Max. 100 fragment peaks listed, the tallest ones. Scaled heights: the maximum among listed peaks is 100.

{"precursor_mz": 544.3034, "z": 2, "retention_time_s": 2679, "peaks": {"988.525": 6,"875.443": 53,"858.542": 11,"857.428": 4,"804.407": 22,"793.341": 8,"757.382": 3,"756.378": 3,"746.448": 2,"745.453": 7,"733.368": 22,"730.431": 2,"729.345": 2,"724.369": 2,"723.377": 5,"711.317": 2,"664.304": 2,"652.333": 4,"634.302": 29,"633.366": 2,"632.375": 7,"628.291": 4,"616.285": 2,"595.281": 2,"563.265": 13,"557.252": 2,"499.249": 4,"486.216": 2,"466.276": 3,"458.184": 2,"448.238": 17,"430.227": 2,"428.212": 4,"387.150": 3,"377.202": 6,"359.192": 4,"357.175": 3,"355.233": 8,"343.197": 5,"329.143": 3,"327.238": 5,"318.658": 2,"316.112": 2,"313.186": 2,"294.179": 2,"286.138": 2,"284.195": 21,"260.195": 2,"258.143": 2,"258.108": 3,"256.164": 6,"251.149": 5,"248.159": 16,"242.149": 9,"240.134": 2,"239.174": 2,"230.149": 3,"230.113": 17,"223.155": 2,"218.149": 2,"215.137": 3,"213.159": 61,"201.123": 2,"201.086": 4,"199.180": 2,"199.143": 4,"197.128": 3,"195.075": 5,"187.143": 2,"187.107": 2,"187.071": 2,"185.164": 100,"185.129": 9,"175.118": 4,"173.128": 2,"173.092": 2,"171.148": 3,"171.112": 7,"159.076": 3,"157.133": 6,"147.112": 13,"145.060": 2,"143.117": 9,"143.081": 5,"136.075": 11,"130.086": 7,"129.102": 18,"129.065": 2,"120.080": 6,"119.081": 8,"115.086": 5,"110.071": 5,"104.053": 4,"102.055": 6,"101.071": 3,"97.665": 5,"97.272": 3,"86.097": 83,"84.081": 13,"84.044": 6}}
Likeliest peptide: VLAAVADAETK, almost certain
PTMs: none | Molecular formula: C47H82N12O17 | Theoretical neutral mass: 1086.5921 Da | Mass error: +0.1 ppm | Share of listed intensity explained: 74% | Precursor neutral mass: 1086.592 Da
Labelled peaks:
mz,ion
185.164,a2
86.097,imm L/I
213.159,b2
875.443,y9
634.302,y6
733.368,y7
804.407,y8
284.195,b3
129.102,y1-H2O
448.238,y4
248.159,y2
147.112,y1
84.081,imm K-NH3
563.265,y5
185.129,int LA
242.149,int AAV
143.117,int AV-CO
355.233,b4
130.086,y1-NH3
171.112,int AV
102.055,imm E
256.164,int LAA
377.202,y3
988.525,y10
84.044,imm E-H2O
157.133,int LA-CO
327.238,a4
115.086,int AA-CO
143.081,int AA
359.192,y3-H2O
857.428,y9-H2O
201.086,int AE
387.150,int ADAE
159.076,int AD-CO
258.108,int ADA
230.149,y2-H2O
357.175,int AVAD
286.138,int VAD
173.092,int AE-CO
313.186,int AAVA
187.071,int AD
616.285,y6-H2O
316.112,int DAE
430.227,y4-H2O

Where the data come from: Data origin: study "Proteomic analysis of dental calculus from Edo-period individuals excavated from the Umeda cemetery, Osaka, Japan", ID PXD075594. Proteins were subjected to digestion with trypsin. Mass spectrometer: Q Exactive Plus. Fragmentation method: HCD.